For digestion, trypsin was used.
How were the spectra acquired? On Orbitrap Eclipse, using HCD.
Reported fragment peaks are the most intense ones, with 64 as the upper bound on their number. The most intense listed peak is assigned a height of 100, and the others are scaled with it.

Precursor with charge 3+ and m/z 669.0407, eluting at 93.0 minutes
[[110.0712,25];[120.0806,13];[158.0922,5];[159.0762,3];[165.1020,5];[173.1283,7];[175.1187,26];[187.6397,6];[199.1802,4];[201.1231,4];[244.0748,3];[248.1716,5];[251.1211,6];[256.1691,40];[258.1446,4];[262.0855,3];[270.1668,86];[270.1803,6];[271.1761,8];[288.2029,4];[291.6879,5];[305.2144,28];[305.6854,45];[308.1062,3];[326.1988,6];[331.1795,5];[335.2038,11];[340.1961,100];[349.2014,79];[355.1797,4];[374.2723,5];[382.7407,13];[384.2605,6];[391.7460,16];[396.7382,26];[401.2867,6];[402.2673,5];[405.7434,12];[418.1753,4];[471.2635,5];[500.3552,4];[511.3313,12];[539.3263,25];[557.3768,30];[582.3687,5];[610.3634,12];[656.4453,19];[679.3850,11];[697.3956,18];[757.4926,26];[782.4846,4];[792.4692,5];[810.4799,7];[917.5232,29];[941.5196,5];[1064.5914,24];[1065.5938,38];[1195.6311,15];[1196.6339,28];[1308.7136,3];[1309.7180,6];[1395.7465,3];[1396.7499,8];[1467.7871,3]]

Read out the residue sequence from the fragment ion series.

A precursor at m/z 669.0407 with charge 3+ means a neutral mass of 2004.100 Da.

For the y series, read from the C-terminus and start from water plus a proton (19.018):
y1 175.1187: +156.1009 = R
y2 288.2029: +113.0842 = L/I
y3 401.2867: +113.0838 = L/I
y4 500.3552: +99.0685 = V
y5 557.3768: +57.0216 = G
y6 656.4453: +99.0685 = V
y7 757.4926: +101.0473 = T
y8 917.5232: +160.0306 = C(+57.02)
y9 1064.5914: +147.0682 = F
y10 1195.6311: +131.0397 = M
y11 1308.7136: +113.0825 = L/I
y12 1395.7465: +87.0329 = S
Final y -> MH+: 609.36 = an unresolved gap

Beginning at a proton (1.007), read the b ions from the N-terminus:
b1 402.2673: +401.2600 = P with the terminal +304.21
b2 539.3263: +137.0590 = H
b3 610.3634: +71.0371 = A
b4 697.3956: +87.0322 = S
b5 810.4799: +113.0843 = L/I
b6 941.5196: +131.0397 = M

The assignment is (+304.21)-PHASIMFC(+57.02)TVGVLLR, and calculation gives its mass as 2004.097 Da. The ladders do not distinguish L from I.

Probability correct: 99%
Ion assignments: 110.0712 is Imm-H; 120.0806 is Imm-F; 158.0922 is y1-NH3; 159.0762 is internal-AS; 173.1283 is internal-SI-CO; 175.1187 is y1; 201.1231 is internal-SI; 244.0748 is internal-C(+57.02)T-H2O; 258.1446 is internal-TVG; 262.0855 is internal-C(+57.02)T; 270.1668 is b2^2+; 270.1803 is internal-GVL; 271.1761 is y2-NH3; 288.2029 is y2; 305.2144 is tag ion; 305.6854 is b3^2+; 308.1062 is internal-FC(+57.02); 340.1961 is b4-H2O^2+; 349.2014 is b4^2+; 374.2723 is a1; 384.2605 is y3-NH3; 396.7382 is b5-H2O^2+; 401.2867 is y3; 402.2673 is b1; 405.7434 is b5^2+; 418.1753 is internal-C(+57.02)TVG; 471.2635 is b6^2+; 500.3552 is y4; 511.3313 is a2; 539.3263 is b2; 557.3768 is y5; 582.3687 is a3; 610.3634 is b3; 656.4453 is y6; 679.3850 is b4-H2O; 697.3956 is b4; 757.4926 is y7; 782.4846 is a5; 792.4692 is b5-H2O; 810.4799 is b5; 917.5232 is y8; 941.5196 is b6; 1064.5914 is y9; 1195.6311 is y10; 1308.7136 is y11; 1395.7465 is y12